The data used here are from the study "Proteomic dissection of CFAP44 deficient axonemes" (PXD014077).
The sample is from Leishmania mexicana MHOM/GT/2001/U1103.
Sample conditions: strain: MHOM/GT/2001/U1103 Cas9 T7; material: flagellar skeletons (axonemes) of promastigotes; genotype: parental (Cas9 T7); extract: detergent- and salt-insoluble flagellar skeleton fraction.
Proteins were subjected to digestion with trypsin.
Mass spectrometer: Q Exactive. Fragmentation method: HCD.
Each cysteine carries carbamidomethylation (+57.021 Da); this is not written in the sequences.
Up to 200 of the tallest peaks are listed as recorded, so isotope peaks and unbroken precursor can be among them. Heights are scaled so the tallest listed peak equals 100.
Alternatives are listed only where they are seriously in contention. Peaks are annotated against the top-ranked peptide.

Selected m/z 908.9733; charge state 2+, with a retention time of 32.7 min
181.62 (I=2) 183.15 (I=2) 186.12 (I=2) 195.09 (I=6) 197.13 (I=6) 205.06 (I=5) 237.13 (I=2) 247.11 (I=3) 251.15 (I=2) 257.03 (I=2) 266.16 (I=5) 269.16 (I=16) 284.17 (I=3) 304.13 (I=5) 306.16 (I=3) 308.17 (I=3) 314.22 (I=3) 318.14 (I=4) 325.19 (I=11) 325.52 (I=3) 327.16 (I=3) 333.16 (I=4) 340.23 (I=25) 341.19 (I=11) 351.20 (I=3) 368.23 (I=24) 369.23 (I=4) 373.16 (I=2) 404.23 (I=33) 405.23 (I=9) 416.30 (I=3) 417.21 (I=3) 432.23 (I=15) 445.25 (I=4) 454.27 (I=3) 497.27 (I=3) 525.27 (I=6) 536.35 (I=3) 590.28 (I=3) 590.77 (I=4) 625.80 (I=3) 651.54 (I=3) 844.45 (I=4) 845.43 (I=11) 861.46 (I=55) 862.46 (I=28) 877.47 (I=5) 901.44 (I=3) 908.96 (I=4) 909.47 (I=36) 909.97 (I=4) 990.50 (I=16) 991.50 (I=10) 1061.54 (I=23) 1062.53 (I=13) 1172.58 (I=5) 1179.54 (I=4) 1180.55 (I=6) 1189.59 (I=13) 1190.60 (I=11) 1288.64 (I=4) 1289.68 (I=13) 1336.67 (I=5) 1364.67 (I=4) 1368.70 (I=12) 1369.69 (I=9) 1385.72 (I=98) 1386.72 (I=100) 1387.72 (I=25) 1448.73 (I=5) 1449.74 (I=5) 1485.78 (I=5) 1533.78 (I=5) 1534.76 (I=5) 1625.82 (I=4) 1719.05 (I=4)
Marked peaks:
445.25 y4
861.46 y8
990.50 y9
1061.54 y10
1189.59 y11
1288.64 y12
1385.72 y13
186.12 b2
333.16 b3
432.23 b4
1172.58 y11-NH3
1368.70 y13-NH3
269.16 b3-CH4SO
368.23 b4-CH4SO
1625.82 b16-NH3
404.23 a4
304.13 int(GM[Oxidation]V)
318.14 int(PGY)
325.19 int(PVQ)
417.21 int(PGYV)
525.27 int(PVQAE)
369.23 b4-CH4SO 13C
405.23 a4 13C
862.46 y8 13C
991.50 y9 13C
1190.60 y11 13C
1386.72 y13 13C
1387.72 y13 13C2
First choice: KGM[Oxidation]VPVQAEPGYVGVNR, probability 99%
Modified residues: oxidation on M3 | Precursor mass error: +1.0 ppm | Matched intensity: 67% | Bonds covered: 9 of 16 | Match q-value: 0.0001 | Protein: Flagellar radial spoke protein (LMXM_13_0430, E9AP67) | Position in protein: 216-232 | Organism: Leishmania mexicana | Measured neutral mass: 1815.932 Da | Order taken from the database: K1-G2, P10-V13, G14-R17